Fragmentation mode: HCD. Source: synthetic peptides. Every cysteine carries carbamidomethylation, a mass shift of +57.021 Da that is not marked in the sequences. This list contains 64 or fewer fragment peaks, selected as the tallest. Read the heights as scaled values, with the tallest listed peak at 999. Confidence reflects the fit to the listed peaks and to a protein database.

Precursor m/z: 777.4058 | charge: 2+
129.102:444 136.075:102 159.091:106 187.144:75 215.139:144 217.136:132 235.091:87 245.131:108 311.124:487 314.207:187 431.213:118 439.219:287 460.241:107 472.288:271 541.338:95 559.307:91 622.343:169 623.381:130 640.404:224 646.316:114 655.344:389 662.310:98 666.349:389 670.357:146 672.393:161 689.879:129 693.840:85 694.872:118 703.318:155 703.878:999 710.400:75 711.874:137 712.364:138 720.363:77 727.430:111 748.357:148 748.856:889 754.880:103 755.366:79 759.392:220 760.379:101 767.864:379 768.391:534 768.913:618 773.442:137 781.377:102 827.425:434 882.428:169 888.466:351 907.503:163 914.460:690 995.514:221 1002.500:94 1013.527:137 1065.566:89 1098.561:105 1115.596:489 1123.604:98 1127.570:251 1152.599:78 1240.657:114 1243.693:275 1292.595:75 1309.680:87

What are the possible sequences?
- MLWKLTDNIKYE, 99%

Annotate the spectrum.
y2 311.124 | y3 439.219 | y5 666.349 | y6 781.377 | y7 882.428 | y8 995.514 | y9 1123.604 | y10 1309.680 | y10++ 655.344 | y11++ 711.874 | b2 245.131 | b3 431.213 | b4 559.307 | b5 672.393 | b6 773.442 | b7 888.466 | b8 1002.500 | b9 1115.596 | b10 1243.693 | b10++ 622.343 | b11++ 703.878 | b9-NH3 1098.561 | b11-H2O++ 694.872 | a2 217.136 | precursor-H2O++ 768.391 | internal LT-CO 187.144 | internal LT 215.139 | immonium Y 136.075 | immonium W 159.091